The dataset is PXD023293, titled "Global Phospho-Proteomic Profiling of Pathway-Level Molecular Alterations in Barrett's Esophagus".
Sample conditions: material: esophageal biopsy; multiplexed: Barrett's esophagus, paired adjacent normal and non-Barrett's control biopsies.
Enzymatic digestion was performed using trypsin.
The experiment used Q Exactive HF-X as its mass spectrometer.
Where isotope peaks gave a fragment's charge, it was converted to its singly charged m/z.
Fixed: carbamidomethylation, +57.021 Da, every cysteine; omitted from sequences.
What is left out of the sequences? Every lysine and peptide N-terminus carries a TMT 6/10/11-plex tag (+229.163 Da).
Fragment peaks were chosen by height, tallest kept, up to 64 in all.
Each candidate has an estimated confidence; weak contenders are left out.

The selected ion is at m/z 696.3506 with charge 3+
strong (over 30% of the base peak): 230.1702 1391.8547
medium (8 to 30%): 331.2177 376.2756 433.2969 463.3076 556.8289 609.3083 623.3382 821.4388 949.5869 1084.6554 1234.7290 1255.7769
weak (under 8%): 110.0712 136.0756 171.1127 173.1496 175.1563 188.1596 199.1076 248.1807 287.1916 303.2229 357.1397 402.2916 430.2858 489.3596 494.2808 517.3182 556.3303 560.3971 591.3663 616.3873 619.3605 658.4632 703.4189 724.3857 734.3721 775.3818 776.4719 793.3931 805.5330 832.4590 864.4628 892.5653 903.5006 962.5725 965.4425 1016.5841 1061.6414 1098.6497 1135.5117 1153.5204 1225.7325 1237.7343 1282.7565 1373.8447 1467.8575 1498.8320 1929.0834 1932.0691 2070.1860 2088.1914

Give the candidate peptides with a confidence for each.
TYDPSGDSTLPTCSK (high, 99%)

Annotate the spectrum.
  136.08 immonium Y
  230.17 whole tag
  303.22 a1
  331.22 b1
  357.14 int DPSG
  376.28 y1
  463.31 y2
  494.28 b2
  609.31 b3
  623.34 y3
  724.39 y4
  775.38 b5-H2O
  793.39 b5
  821.44 y5
  965.44 b7
  1135.51 b9-H2O
  1153.52 b9

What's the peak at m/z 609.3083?
m/z: 609.3083 | Ion: b3 | Description: the first 3 residues (TYD), charge 1+

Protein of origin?
Nucleolar protein 58 (NOP58, Q9Y2X3), residues 427 to 441.

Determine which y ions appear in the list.
y1, y2, y3, y4 and y5.

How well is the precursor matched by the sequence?
The calculated value is m/z 696.3504, and the resulting error is +0.3 ppm.